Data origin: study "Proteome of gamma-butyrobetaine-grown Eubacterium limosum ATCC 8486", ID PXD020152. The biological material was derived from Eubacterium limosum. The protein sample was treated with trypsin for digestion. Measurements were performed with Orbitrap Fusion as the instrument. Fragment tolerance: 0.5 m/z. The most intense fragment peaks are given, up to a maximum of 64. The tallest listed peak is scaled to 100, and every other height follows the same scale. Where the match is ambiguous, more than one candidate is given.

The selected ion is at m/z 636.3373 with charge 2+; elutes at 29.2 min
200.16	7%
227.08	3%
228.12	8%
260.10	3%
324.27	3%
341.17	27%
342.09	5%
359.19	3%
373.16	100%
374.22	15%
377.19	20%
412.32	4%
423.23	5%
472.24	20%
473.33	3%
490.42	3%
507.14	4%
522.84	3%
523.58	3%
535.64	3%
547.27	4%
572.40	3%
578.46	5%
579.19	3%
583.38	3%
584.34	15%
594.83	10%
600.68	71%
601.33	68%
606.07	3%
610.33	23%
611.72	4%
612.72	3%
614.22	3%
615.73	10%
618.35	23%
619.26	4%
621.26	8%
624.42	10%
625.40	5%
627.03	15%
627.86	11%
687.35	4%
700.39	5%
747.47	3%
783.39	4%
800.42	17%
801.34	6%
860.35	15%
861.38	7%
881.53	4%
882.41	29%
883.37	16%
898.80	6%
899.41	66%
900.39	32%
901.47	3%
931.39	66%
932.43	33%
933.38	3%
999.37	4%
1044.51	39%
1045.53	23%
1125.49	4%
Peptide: NLIAC(+57.02)DIVPEK
Probability: 99%
Runners-up: nothing close
Formula: C55H94N14O18S; Calculated mass: 1270.6591 Da; Mass error: +0.7 ppm; Backbone bonds with an ion: 8 of 10; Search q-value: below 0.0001; Precursor neutral mass: 1270.660 Da
Fragment ions: 373.16 (y3), 472.24 (y4), 700.39 (y6), 860.35 (y7), 931.39 (y8), 1044.51 (y9), 522.84 (y9++), 228.12 (b2), 341.17 (b3), 412.32 (b4), 687.35 (b6), 800.42 (b7), 899.41 (b8), 1125.49 (b10), 324.27 (b3-NH3), 783.39 (b7-NH3), 881.53 (b8-H2O), 882.41 (b8-NH3), 200.16 (a2), 374.22 (y3 iso1), 473.33 (y4 iso1), 801.34 (b7 iso1), 861.38 (y7 iso1), 883.37 (b8-NH3 iso1), 900.39 (b8 iso1), 932.43 (y8 iso1), 1045.53 (y9 iso1)